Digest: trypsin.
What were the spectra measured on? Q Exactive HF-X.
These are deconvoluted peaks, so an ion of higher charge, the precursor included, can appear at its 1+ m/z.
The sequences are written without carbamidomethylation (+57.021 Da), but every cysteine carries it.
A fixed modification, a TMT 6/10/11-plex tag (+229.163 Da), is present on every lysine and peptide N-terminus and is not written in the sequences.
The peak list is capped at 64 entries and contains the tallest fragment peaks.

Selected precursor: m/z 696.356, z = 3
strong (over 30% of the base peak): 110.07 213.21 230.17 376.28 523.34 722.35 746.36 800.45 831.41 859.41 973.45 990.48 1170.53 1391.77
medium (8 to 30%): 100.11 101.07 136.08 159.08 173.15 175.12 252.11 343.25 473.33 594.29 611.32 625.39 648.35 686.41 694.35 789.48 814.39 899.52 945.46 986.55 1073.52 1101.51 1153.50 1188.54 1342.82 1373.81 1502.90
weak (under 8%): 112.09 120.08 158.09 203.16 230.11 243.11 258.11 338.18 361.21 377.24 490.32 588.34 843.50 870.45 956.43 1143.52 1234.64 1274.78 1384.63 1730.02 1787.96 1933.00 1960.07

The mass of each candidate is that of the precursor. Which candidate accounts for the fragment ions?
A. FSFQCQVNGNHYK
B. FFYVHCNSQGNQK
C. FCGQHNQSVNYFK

Result: C, FCGQHNQSVNYFK. Matching the b and y ions to the spectrum gives 2 for A, 2 for B and 13 for C.

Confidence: 99%
Annotation:
y1	376.28
y2	523.34
y3	686.41
y4	800.45
y5	899.52
y6	986.55
b1	377.24
b3	594.29
b4	722.35
b5	859.41
b6	973.45
b7	1101.51
b8	1188.54
b6-NH3	956.43
b8-H2O	1170.53
b10-NH3	1384.63
a4	694.35
a5	831.41
a6	945.46
internal NQ	243.11
internal HN	252.11
Q immonium	101.07
H immonium	110.07
F immonium	120.08
Y immonium	136.08
tag ion	230.17